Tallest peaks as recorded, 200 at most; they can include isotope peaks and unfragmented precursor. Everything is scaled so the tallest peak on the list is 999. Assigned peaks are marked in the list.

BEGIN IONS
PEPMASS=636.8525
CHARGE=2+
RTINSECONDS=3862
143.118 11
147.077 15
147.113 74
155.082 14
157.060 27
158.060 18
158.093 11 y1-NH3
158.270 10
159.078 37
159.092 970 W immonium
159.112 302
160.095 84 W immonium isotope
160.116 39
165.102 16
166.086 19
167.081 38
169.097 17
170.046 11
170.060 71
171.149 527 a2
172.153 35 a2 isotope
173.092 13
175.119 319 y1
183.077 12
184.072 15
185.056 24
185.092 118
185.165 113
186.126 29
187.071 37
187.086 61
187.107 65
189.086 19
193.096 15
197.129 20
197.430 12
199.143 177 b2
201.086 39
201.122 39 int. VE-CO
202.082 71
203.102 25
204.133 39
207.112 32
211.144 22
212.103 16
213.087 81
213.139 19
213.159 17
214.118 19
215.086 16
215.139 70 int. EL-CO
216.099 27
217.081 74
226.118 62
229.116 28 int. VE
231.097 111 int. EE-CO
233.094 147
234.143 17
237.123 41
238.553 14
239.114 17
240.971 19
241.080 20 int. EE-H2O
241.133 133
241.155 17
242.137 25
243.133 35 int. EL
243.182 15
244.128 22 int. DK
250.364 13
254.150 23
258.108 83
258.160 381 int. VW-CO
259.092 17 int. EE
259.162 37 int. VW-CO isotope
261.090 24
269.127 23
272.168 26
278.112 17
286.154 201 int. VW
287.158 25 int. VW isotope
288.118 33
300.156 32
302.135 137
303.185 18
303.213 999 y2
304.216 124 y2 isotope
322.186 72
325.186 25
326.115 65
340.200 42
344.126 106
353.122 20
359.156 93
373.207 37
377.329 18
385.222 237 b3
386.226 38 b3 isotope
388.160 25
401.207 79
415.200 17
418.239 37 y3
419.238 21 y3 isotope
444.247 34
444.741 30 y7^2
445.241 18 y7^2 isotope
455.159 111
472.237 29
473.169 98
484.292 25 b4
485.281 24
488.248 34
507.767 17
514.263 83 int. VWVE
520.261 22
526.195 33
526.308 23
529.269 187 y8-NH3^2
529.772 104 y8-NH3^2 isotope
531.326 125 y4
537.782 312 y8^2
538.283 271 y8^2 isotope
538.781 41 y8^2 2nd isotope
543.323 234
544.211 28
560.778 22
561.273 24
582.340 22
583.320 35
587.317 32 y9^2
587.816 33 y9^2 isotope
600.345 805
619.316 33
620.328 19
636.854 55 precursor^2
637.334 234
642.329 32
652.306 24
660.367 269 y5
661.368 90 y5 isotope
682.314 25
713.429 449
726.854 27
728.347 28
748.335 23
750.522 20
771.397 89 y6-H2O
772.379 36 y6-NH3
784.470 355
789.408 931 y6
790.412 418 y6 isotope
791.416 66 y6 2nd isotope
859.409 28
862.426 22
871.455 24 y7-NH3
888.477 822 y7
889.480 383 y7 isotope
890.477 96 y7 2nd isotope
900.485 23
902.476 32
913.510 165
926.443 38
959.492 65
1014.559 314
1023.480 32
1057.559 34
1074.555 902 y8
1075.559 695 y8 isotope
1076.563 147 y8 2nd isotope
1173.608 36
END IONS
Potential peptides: {"VVWVEELDKR": "50%", "VVWVEEIDKR": "50%"}
The sequence fits with Ile and with Leu.
Precursor neutral mass: 1271.690 Da
Likely also present: EMTEALGPGTIR [z=2] - b2 261.090, y5 543.323, y6 600.345, y7 713.429, y8 784.470, y9 913.510, y10 1014.559

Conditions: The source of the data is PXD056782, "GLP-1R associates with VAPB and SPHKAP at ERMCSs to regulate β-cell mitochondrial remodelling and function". The sample material stems from Rattus norvegicus. Experimental condition: material: beta cell line (insulinoma cells); extract: anti-FLAG co-immunoprecipitate, on-bead tryptic digest. Enzyme: trypsin. Fragmentation by HCD; spectra measured on Q Exactive.